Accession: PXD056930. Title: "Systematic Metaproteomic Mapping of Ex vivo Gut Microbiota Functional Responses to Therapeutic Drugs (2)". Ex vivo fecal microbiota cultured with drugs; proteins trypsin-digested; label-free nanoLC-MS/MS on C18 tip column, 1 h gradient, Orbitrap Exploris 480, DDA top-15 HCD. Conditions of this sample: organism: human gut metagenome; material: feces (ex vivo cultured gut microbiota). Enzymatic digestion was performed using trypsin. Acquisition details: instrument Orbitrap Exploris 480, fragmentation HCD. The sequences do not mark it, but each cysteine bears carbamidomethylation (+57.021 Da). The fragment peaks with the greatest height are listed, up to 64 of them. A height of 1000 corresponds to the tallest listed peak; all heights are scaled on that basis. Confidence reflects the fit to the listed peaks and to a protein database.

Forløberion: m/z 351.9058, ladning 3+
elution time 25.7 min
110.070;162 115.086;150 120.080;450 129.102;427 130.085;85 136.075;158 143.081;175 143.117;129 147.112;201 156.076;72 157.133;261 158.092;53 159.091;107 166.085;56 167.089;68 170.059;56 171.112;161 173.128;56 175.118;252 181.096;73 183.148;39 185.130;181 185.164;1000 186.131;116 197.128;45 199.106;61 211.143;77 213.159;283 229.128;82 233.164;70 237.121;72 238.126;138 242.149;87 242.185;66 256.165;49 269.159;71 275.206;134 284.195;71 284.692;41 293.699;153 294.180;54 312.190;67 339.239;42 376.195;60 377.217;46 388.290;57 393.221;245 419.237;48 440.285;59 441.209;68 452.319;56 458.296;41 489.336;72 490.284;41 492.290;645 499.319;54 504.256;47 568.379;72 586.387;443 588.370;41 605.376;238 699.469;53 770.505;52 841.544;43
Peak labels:
185.16 → a2
586.39 → y5
129.10 → y1-H2O
213.16 → b2
147.11 → y1
293.70 → y5(2+)
275.21 → y2
242.15 → internal-VAA
130.09 → y1-NH3
489.34 → y4
568.38 → y5-H2O
284.20 → b3
312.19 → internal-LPT
440.29 → internal-PTIK
388.29 → y3
294.18 → internal-LPT-H2O
699.47 → y6
770.51 → y7
256.17 → internal-AAL
841.54 → y8
284.69 → y5-H2O(2+)
Match: LVAALPTIKK - very strong
Formula: C50H92N12O12; Calculated mass: 1052.6958 Da; Observed mass: 1052.696 Da